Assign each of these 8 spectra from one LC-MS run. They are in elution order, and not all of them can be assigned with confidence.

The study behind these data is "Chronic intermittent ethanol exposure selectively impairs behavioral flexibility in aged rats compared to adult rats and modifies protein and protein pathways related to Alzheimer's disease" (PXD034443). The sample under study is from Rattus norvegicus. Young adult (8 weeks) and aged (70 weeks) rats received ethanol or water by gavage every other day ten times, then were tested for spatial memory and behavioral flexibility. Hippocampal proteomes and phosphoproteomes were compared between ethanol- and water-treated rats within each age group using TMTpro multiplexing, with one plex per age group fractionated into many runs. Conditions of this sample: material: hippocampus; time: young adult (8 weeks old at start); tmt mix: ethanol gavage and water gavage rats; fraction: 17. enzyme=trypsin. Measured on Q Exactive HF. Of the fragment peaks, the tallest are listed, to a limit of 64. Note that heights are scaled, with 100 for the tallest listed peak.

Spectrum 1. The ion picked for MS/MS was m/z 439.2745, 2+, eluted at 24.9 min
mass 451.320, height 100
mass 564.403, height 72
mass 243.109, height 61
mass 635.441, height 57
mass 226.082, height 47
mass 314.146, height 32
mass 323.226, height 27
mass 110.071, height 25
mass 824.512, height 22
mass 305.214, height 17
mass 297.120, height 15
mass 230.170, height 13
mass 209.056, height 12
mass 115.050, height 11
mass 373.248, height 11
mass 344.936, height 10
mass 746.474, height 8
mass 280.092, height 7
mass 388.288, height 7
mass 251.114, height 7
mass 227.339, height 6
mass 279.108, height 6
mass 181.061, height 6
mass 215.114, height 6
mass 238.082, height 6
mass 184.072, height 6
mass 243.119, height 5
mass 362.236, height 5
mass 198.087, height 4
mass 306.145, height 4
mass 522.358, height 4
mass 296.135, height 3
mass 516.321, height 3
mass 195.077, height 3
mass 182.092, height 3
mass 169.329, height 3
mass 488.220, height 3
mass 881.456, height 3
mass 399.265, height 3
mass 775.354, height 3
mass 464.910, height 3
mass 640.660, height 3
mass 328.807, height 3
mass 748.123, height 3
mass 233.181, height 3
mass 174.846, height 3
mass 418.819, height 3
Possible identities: no confident match

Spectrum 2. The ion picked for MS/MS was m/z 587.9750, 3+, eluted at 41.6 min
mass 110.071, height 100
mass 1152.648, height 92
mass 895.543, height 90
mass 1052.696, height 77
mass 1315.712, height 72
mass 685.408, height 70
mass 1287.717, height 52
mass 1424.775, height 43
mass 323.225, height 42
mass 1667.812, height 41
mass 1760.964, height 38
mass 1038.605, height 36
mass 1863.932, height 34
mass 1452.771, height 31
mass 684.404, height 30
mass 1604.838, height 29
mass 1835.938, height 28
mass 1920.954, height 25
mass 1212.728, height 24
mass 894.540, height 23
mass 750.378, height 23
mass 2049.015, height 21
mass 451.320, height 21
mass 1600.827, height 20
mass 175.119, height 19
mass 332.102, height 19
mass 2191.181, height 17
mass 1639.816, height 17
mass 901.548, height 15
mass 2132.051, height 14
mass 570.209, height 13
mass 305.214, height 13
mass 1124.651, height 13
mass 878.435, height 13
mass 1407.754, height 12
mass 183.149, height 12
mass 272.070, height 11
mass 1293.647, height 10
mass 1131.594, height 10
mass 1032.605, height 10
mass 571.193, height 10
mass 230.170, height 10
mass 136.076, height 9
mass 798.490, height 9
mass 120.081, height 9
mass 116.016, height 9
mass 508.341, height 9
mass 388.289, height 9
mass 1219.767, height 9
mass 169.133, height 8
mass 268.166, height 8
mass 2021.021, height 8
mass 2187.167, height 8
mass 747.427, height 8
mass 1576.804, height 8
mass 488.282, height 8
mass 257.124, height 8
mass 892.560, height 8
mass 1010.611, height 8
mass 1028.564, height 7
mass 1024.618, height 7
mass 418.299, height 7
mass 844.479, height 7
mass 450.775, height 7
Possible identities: not identified

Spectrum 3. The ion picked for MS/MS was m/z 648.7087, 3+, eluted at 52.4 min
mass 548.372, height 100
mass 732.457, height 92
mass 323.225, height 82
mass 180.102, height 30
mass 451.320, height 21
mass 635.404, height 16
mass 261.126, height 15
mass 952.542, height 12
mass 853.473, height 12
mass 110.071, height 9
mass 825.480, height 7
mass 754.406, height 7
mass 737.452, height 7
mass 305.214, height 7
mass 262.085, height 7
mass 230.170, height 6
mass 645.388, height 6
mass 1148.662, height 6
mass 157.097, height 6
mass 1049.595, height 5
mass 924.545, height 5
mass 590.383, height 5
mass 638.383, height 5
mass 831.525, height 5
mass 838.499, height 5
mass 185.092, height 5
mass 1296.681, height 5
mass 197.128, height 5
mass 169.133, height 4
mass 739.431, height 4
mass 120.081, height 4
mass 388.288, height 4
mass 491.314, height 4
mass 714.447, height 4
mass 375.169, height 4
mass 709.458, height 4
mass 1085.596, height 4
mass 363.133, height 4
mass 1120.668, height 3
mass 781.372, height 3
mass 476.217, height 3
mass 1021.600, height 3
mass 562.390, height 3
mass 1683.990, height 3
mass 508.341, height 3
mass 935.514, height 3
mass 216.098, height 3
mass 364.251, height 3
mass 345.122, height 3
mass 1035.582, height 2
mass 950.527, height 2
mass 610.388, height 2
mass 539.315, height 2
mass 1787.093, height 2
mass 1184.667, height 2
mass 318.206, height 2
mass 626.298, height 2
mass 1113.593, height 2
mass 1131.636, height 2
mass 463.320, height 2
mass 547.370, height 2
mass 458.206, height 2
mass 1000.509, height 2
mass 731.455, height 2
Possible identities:
- (+304.21)-IM(+15.99)NTFSVVPSPK(+304.21) (70%)
Annotated peaks: 120.081 = imm F; 157.097 = int(PS-CO); 169.133 = int(VP-CO); 185.092 = int(PS); 197.128 = int(VP); 216.098 = int(NT); 262.085 = int(M(+15.99)N); 305.214 = cleaved tag; 318.206 = y3 2+; 345.122 = int(M(+15.99)NT-H2O); 363.133 = int(M(+15.99)NT); 451.320 = y1; 548.372 = y2; 635.404 = y3; 714.447 = y4-H2O; 732.457 = y4; 831.525 = y5; 950.527 = b6-CH4SO; 1049.595 = b7-CH4SO; 1085.596 = a7; 1113.593 = b7; 1148.662 = b8-CH4SO

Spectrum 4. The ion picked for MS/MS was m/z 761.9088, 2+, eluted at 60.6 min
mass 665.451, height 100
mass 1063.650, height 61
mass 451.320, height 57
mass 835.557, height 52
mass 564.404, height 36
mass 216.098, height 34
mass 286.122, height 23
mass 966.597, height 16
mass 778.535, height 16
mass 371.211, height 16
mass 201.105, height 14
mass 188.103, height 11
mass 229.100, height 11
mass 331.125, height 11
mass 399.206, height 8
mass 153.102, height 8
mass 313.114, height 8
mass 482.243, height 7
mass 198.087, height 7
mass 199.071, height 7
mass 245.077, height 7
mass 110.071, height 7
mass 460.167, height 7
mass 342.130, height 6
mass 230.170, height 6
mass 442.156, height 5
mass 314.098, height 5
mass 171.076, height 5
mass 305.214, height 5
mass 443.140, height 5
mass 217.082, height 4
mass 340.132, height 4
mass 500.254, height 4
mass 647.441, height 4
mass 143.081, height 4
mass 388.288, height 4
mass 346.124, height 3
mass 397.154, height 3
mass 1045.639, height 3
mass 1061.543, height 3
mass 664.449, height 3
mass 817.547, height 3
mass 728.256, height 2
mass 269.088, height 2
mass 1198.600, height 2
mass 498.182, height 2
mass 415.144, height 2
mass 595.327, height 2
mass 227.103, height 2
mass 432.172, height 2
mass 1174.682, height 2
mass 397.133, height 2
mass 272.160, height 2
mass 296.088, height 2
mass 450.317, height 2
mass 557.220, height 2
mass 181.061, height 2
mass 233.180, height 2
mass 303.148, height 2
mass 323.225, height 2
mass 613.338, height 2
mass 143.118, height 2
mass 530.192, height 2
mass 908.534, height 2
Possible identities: unidentified

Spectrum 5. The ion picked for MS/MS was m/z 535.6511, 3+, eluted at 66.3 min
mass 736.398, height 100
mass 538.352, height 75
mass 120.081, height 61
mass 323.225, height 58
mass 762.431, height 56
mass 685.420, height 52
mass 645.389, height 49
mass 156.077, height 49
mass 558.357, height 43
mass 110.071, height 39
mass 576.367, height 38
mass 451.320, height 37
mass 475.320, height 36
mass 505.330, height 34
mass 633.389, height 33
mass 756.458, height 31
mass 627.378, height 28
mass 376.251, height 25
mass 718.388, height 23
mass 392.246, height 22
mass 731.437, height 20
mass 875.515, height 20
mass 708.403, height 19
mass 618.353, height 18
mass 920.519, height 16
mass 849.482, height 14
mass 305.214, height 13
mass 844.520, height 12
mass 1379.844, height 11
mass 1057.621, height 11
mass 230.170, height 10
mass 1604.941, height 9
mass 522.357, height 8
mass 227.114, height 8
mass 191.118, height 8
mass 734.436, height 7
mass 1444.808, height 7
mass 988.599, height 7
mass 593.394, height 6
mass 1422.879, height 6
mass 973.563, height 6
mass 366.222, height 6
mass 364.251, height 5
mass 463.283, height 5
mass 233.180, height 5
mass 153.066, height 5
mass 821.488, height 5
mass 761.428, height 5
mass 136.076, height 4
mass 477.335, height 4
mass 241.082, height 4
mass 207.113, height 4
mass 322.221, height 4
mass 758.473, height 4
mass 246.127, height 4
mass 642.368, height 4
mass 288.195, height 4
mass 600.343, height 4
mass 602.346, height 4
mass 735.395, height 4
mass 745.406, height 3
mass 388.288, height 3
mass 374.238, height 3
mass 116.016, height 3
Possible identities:
- (+304.21)-AVTC(+57.02)IAFSK(+304.21) (98%)
Modifications: a TMTpro tag on the N-terminus, carbamidomethylation on C4 and a TMTpro tag on K9
Molecular formula: C60[13C]14H123N13[15N]4O19S
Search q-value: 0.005
Annotated peaks: 120.081 = imm F; 305.214 = cleaved tag; 376.251 = b1; 451.320 = y1; 475.320 = b2; 538.352 = y2; 558.357 = b3-H2O; 576.367 = b3; 685.420 = y3; 708.403 = a4; 718.388 = b4-H2O; 736.398 = b4; 756.458 = y4; 821.488 = a5; 849.482 = b5; 920.519 = b6; 1604.941 = prec

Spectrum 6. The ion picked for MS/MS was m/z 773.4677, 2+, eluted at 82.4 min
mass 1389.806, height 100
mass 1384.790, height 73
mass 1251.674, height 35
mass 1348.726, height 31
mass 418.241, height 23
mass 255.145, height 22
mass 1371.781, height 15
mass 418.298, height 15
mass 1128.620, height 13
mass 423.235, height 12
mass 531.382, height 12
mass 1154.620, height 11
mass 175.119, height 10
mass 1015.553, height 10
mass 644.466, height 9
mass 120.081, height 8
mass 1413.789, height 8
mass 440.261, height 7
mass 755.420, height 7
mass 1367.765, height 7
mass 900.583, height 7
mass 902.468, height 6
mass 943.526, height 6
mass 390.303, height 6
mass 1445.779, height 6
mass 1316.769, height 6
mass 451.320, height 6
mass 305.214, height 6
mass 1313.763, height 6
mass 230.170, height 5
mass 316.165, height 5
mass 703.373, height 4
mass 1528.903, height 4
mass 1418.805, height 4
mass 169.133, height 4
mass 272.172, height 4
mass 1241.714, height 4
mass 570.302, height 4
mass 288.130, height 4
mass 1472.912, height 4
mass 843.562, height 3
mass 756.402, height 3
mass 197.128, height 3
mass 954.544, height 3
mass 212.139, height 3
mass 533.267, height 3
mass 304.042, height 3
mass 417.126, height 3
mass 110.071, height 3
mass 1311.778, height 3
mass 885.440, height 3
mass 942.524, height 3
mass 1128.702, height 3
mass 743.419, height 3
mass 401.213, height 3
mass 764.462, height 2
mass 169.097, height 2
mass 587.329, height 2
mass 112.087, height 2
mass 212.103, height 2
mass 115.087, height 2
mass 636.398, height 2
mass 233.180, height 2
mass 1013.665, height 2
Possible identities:
- (+304.21)-LLLSQNVEGIR (55%)
- (+304.21)-LILQYC(+57.02)K(+304.21) (10%)
The fragments do not clearly separate these candidates.
Annotated peaks (top candidate): 112.087 = imm R-NH3; 175.119 = y1; 305.214 = cleaved tag; 390.303 = a1; 418.298 = b1; 531.382 = b2; 644.466 = b3; 764.462 = prec-H2O 2+; 885.440 = y8-NH3; 902.468 = y8; 1015.553 = y9; 1241.714 = b9-NH3

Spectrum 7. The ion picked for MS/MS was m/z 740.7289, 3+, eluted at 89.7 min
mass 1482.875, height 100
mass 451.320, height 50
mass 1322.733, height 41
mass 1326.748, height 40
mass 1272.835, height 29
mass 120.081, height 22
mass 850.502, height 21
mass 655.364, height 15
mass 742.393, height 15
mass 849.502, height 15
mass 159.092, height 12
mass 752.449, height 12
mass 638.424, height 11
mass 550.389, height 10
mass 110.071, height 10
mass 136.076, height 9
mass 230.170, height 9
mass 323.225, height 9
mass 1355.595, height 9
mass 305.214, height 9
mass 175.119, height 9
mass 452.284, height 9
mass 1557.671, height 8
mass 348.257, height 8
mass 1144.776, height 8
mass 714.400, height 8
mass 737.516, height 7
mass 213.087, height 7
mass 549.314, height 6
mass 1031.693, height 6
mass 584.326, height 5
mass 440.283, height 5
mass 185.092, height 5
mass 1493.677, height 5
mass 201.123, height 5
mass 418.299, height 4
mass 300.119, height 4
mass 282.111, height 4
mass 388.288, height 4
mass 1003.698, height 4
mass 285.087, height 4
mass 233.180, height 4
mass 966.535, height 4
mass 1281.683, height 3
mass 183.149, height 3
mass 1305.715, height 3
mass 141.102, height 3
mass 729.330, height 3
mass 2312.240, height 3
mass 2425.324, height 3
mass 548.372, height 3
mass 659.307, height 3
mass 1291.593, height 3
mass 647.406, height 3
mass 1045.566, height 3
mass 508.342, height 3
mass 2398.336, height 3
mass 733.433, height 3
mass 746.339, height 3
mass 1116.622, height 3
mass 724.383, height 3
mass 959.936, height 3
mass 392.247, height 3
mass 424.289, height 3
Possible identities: no confident match

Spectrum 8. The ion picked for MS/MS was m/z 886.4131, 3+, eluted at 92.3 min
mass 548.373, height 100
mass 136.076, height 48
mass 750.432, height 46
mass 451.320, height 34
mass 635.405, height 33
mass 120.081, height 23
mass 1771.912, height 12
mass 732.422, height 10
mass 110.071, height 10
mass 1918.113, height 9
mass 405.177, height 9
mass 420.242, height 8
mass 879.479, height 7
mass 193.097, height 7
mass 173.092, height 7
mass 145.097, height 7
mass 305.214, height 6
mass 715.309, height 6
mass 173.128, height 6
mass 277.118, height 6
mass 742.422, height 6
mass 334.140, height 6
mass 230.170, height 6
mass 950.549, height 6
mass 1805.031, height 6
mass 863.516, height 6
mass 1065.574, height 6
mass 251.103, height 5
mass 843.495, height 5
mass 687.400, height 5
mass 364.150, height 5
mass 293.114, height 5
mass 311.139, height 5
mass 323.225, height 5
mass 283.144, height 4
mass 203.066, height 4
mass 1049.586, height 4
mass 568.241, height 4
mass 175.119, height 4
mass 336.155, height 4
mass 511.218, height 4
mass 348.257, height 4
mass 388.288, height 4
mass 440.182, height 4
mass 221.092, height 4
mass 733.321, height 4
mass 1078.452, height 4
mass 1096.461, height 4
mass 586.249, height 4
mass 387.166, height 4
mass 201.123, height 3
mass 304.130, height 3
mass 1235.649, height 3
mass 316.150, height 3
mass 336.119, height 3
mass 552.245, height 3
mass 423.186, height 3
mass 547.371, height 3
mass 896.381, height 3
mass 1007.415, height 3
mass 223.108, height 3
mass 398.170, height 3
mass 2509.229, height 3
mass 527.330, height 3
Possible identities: unknown